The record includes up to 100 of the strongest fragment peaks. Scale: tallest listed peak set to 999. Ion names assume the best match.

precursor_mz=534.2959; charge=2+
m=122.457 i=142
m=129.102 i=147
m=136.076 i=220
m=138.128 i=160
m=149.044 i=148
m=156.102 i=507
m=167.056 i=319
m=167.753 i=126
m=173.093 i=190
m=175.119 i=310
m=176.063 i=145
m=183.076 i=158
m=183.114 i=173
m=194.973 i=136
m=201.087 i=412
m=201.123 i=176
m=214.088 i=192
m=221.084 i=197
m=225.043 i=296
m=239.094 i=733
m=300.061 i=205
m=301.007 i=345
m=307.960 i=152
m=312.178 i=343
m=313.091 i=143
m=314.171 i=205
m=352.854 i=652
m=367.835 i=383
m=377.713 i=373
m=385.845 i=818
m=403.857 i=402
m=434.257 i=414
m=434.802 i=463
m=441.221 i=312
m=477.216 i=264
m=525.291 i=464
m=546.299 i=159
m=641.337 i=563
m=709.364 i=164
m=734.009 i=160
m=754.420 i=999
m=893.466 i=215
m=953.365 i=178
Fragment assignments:
- y1, 175.119
- y2, 312.178
- y3, 441.221
- y4, 641.337
- y5, 754.420
- y5 2+, 377.713
- y6 2+, 434.257
- b2, 201.087
- b3, 314.171
- b7, 893.466
- b2-H2O, 183.076
- a2, 173.093
- prec-H2O 2+, 525.291
Candidates, best first:
1. EAILK(lac)EHR (90%)
Formula: C46H78N14O15; Share of listed intensity explained: 37%; Backbone bonds with an ion: 6 of 7; Measured neutral mass: 1066.577 Da; Residues whose order the peaks leave open: E1-A2

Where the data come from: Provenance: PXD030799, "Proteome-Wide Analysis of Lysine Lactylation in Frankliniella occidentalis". The sample derives from Frankliniella sp. BIOUG14947-G11. The sample: material: whole insect; extract: anti-lactyllysine immunoaffinity enrichment. Enzyme: trypsin. MS/MS on Q Exactive HF, fragmentation by HCD.